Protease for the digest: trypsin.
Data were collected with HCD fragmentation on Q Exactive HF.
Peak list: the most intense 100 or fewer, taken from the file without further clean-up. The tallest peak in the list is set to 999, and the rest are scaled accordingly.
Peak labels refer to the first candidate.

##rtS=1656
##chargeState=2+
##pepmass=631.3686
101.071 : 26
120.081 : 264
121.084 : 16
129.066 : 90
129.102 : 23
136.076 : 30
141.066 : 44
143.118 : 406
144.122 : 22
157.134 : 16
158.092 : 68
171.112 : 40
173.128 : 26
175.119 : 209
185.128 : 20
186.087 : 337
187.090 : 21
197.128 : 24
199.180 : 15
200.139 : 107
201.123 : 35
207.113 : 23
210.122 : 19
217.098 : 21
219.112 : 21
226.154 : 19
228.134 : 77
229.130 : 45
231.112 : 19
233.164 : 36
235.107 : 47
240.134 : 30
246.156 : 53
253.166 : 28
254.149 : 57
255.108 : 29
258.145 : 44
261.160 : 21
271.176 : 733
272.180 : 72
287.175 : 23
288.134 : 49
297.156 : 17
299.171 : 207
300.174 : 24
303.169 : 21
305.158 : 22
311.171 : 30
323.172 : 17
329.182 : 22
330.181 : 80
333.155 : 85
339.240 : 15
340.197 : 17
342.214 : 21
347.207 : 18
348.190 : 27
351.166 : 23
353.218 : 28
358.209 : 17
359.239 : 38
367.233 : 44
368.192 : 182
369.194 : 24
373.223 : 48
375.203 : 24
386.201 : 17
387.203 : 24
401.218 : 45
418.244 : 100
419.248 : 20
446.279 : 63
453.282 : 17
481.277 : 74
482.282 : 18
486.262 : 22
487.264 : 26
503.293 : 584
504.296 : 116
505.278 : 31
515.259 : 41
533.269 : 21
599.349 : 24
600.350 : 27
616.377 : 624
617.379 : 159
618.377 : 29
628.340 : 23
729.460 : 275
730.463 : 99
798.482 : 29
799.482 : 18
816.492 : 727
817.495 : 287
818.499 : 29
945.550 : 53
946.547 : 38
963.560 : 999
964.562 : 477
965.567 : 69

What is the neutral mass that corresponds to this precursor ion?
The calculation (m/z − 1.00728) × 2 returns 1260.723 Da.

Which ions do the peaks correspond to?
175.119 y1+, 246.156 y2+, 359.239 y3+, 503.293 y5+, 616.377 y6+, 729.460 y7+, 816.492 y8+, 963.560 y9+, 129.066 b2+, 186.087 b3+, 299.171 b4+, 533.269 b6+, 229.130 y2-NH3+, 342.214 y3-NH3+, 486.262 y5-NH3+, 599.349 y6-NH3+, 798.482 y8-H2O+, 945.550 y9-H2O+, 515.259 b6-H2O+, 628.340 b7-H2O+, 101.071 a2+, 158.092 a3+, 271.176 a4+, 505.278 a6+, 143.118 int GI-CO, 157.134 int LA-CO, 171.112 int GI, 173.128 int SI-CO, 185.128 int LA, 201.123 int SI, 207.113 int FS-CO, 217.098 int FS-H2O, 228.134 int GGI, 233.164 int IF-CO, 235.107 int FS, 240.134 int LGS-H2O, 258.145 int LGS, 261.160 int IF, 329.182 int GSLA, 330.181 int IFS-H2O, 348.190 int IFS, 375.203 int GGIF, 120.081 imm F, 121.084 imm F isotope, 144.122 int GI-CO isotope, 187.090 b3+ isotope, 272.180 a4+ isotope, 300.174 b4+ isotope, 504.296 y5+ isotope, 617.379 y6+ isotope, 618.377 y6+ 2nd isotope, 730.463 y7+ isotope, 799.482 y8-H2O+ isotope, 817.495 y8+ isotope, 818.499 y8+ 2nd isotope, 946.547 y9-H2O+ isotope, 964.562 y9+ isotope, 965.567 y9+ 2nd isotope

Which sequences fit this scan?
AGGIFSILGSLAR (confident, 99%)

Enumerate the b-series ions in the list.
b2, b3, b4 and b6.

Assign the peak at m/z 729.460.
The peak at m/z 729.460 belongs to y7+, i.e. the last 7 residues (ILGSLAR), charge 1+.

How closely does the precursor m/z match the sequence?
The m/z should be 631.3668 in theory, so the error is +2.9 ppm.

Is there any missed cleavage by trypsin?
None present.